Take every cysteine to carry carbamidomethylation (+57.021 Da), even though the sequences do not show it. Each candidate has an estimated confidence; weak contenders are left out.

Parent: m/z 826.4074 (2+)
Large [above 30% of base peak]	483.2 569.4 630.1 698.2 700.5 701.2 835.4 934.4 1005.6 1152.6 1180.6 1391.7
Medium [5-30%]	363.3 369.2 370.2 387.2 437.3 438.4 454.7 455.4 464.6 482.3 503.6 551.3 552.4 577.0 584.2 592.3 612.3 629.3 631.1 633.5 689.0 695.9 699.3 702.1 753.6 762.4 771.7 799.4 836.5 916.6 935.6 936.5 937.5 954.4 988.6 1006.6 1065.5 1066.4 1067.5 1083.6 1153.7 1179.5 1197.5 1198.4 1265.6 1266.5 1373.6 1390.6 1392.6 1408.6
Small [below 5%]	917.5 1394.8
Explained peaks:
mz,ion
455.4,y4+
569.4,y5+
835.4,y7+
934.4,y8+
1005.6,y9+
503.6,y9++
1152.6,y10+
577.0,y10++
1265.6,y11+
633.5,y11++
1394.8,y12+
762.4,y13++
387.2,b3+
954.4,b8+
1083.6,b9+
1197.5,b10+
1408.6,b12+
437.3,y4-H2O+
438.4,y4-NH3+
551.3,y5-H2O+
552.4,y5-NH3+
916.6,y8-H2O+
988.6,y9-NH3+
369.2,b3-H2O+
482.3,b4-H2O+
483.2,b4-NH3+
629.3,b5-H2O+
700.5,b6-H2O+
701.2,b6-NH3+
799.4,b7-H2O+
937.5,b8-NH3+
1065.5,b9-H2O+
1179.5,b10-H2O+
1180.6,b10-NH3+
1390.6,b12-H2O+
1391.7,b12-NH3+
698.2,y6+ or y12++
753.6,b13++ or y13-H2O++
702.1,b6-NH3+ isotope
836.5,y7+ isotope
935.6,y8+ isotope
1006.6,y9+ isotope
1153.7,y10+ isotope
1198.4,b10+ isotope
1266.5,y11+ isotope
1392.6,b12-NH3+ isotope
Sequence: QEELFAVHENPNPK
Confidence: confident, 99%
Other contenders: nothing close
PTMs: none; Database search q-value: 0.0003; Source protein: Putative HTH-type transcriptional regulator YwnA (ywnA, P71036); Position in protein: 81-94; Protein's organism: Bacillus subtilis; Precursor neutral mass: 1650.800 Da; Residues whose order the peaks leave open: P11-N12, P13-K14

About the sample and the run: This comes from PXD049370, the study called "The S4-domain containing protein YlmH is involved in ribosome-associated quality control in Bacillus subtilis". In terms of species, the sample is from Bacillus subtilis subsp. subtilis str. 168. Experimental condition: strain: 168; material: cells; medium: LB; extract: anti-FLAG affinity pull-down, in-gel tryptic digest. Protease used: trypsin. Mass spectrometer used: Q Exactive Plus. Low-resolution MS/MS; allow 0.5 m/z on fragment masses.